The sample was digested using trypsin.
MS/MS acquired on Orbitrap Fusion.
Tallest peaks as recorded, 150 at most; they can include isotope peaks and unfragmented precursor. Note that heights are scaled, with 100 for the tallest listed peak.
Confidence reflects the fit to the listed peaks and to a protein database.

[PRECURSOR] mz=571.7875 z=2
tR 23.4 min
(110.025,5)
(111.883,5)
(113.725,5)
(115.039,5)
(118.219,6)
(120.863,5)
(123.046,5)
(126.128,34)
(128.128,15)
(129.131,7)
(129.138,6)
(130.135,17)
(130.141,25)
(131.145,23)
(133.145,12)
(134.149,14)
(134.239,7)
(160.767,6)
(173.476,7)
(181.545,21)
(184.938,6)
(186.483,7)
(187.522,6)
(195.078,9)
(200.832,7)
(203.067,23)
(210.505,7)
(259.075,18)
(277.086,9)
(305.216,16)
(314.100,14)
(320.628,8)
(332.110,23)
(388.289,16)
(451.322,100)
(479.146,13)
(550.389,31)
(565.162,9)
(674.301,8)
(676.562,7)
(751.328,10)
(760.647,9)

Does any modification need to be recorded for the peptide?
Yes, this peptide carries oxidation on M4 and a TMTpro tag on K7.

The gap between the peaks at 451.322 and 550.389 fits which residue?
The separation is 99.067, consistent with valine (V) at residue mass 99.068.

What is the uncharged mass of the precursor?
First m/z − 1.00728, then × 2: 1141.560 Da.

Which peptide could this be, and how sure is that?
SDEM[Oxidation]NVK[TMTpro] (confidence 0.99)

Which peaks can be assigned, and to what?
126.128 → tag reporter
128.128 → tag reporter
129.131 → tag reporter
129.138 → tag reporter
130.135 → tag reporter
130.141 → tag reporter
131.145 → tag reporter
133.145 → tag reporter
134.149 → tag reporter
203.067 → b2+
259.075 → int. EM[Oxidation]-H2O
277.086 → int. EM[Oxidation]
305.216 → tag ion
314.100 → b3-H2O+
332.110 → b3+
451.322 → y1+
479.146 → b4+
550.389 → y2+